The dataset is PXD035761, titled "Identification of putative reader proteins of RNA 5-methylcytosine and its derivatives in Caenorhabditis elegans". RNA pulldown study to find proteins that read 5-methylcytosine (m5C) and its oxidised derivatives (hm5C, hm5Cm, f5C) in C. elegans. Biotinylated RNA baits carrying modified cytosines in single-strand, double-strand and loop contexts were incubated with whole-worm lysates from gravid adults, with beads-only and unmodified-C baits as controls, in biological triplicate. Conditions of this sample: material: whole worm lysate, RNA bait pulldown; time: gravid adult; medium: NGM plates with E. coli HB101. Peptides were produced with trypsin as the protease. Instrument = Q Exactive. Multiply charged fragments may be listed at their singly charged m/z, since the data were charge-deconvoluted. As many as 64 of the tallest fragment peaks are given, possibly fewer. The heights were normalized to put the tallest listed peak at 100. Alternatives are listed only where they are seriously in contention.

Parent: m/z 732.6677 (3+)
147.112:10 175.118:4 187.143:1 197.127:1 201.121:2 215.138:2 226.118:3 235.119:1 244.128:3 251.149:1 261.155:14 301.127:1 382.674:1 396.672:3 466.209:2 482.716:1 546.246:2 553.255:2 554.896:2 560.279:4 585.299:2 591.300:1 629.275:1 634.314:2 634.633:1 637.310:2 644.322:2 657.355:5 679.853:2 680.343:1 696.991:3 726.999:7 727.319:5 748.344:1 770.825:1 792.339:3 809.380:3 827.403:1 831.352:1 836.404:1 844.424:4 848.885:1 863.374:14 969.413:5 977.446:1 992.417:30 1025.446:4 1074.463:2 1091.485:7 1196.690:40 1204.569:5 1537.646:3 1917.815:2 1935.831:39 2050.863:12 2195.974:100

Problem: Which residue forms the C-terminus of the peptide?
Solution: The residue is lysine (K).

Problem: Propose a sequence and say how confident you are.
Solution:
1. HRGDYYAEISC[Carbamidomethyl]PRQSDNK | 99%

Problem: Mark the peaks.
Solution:
147.11,y1
201.12,internal-IS
244.13,y2-NH3
261.16,y2
396.67,b6²⁺
466.21,b4
546.25,y9²⁺
553.26,b9²⁺
629.28,b5
792.34,b6
827.40,y7-NH3
844.42,y7
863.37,b7
992.42,b8
1025.45,b17²⁺
1074.46,y9-NH3
1091.49,y9
1204.57,y10
1917.82,b16-H2O
1935.83,b16
2195.97,precursor

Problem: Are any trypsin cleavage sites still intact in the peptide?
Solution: The chain stayed uncut after R2 and R13, which makes 2.

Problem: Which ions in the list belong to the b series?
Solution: b4, b5, b6, b7, b8, b9, b16 and b17.

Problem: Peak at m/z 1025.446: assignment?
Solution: The peak at m/z 1025.446 belongs to b17²⁺, i.e. the first 17 residues (HRGDYYAEISCPRQSDN), charge 2+.

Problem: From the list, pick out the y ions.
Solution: y1, y2, y7, y9 and y10.